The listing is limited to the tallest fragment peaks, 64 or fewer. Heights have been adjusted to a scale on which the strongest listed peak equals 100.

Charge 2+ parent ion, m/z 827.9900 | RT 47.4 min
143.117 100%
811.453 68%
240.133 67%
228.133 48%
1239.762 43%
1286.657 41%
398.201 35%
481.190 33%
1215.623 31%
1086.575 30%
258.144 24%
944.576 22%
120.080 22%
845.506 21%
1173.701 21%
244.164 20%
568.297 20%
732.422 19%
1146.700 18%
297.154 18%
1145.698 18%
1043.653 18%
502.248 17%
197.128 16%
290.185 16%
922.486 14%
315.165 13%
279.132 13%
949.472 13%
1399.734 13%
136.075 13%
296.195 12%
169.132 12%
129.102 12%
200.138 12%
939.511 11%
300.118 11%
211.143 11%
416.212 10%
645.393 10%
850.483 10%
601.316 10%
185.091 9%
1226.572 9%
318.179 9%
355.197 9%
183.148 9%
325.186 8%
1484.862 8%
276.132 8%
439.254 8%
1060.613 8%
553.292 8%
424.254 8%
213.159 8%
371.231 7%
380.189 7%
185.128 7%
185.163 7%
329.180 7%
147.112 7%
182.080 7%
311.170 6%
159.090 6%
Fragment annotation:
147.112 y1 +K
645.393 y6
732.422 y7 +S
845.506 y8 +L
944.576 y9 +V
1239.762 y12 +PVV
1484.862 y15 +GST
228.133 b2 +[+57.0215]-IG
315.165 b3 +S
416.212 b4 +T
129.102 y1-H2O
297.154 b3-H2O
398.201 b4-H2O
143.117 a1
200.138 a2
240.133 int LSG-H2O
258.144 int LSG
296.195 int PVV
311.170 int LNT-H2O
329.180 int LNT
Candidates, best first:
- [+57.0215]-IGSTPVVVLSGLNTIK (confidence 0.85)
- another sequence or form (confidence 0.15)
Mods: carbamidomethylation on the N-terminus; Chemical formula: C74H131N19O23; Calculated monoisotopic mass: 1653.9665 Da; Mass error: -0.6 ppm; Matched intensity: 43%; Order taken from the database: P5-V7, G11-I15

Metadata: Sample details: material: liver. Proteins were proteolysed with trypsin. The fragmentation method was HCD.